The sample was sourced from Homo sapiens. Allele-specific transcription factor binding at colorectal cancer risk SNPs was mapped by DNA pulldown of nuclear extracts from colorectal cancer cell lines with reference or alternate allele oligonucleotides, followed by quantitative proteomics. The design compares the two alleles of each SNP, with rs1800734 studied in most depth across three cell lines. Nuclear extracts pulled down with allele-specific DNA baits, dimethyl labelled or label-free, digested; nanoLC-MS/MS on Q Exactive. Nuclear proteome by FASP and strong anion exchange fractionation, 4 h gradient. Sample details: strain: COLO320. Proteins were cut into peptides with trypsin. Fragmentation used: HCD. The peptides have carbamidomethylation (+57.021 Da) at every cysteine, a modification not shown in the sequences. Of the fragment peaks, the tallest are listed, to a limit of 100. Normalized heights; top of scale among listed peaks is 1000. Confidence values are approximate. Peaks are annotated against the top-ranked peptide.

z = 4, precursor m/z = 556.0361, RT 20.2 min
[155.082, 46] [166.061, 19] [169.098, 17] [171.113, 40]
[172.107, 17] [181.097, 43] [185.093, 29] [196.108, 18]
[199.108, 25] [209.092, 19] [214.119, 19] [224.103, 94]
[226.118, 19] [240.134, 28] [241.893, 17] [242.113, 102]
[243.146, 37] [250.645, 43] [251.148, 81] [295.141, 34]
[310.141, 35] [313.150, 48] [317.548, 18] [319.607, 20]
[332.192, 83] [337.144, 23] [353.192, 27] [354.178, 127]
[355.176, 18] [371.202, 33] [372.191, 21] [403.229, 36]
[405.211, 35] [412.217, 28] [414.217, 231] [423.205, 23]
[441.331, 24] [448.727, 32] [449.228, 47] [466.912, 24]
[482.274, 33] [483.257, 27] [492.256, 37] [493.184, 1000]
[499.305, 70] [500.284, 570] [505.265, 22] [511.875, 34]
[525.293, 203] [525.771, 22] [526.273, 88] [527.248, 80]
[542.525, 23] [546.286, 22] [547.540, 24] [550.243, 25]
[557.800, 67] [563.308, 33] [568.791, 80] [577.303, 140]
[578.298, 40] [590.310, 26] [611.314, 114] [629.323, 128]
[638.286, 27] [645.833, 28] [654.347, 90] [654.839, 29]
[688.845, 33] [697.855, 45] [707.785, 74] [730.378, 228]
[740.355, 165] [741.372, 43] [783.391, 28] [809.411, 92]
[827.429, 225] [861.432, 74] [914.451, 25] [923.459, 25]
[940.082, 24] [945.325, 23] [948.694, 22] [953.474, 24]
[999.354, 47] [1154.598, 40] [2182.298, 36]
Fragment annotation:
* 155.08 = int(PG)
* 169.10 = int(AP)
* 171.11 = int(PT-CO)
* 181.10 = int(PT-H2O)
* 185.09 = int(PS)
* 199.11 = int(PT)
* 224.10 = int(PGS-H2O)
* 226.12 = b2-NH3
* 242.11 = int(PGS)
* 243.15 = b2
* 250.65 = y5^2
* 295.14 = int(PSQ-H2O)
* 313.15 = int(PSQ)
* 332.19 = y3
* 353.19 = b3-H2O
* 354.18 = b3-NH3
* 371.20 = b3
* 403.23 = y4
* 405.21 = y8-H2O^2
* 412.22 = int(PSQV)
* 414.22 = y8^2
* 448.73 = y9-H2O^2
* 449.23 = y9-NH3^2
* 482.27 = b4-NH3
* 483.26 = y5-NH3
* 499.31 = b4
* 500.28 = y5
* 525.77 = y11-H2O^2
* 527.25 = int(PSQVN(deam))
* 568.79 = b11-NH3^2
* 577.30 = b11^2
* 611.31 = y6-H2O
* 629.32 = y6
* 645.83 = b13-NH3^2
* 654.35 = b13^2
* 688.85 = b14-H2O^2
* 697.86 = b14^2
* 730.38 = y7
* 809.41 = y8-H2O
* 827.43 = y8
* 861.43 = b17^2
* 914.45 = y9
* 953.47 = y10-H2O
Best match: KNQKPSQVN(deam)GAPGSPTEPAGQK - 0.90; else KNQKPSQ(deam)VNGAPGSPTEPAGQK - 0.10
Mods: deamidation on N9
Theoretical neutral mass: 2220.1135 Da
Mass error: +0.8 ppm
Explained intensity: 56%
Protein: Myb-binding protein 1A (MYBBP1A, Q9BQG0)
Protein's organism: Homo sapiens
Precursor neutral mass: 2220.115 Da
Residues whose order the peaks leave open: K1-N2, P5-A11, P12-G13, G20-K22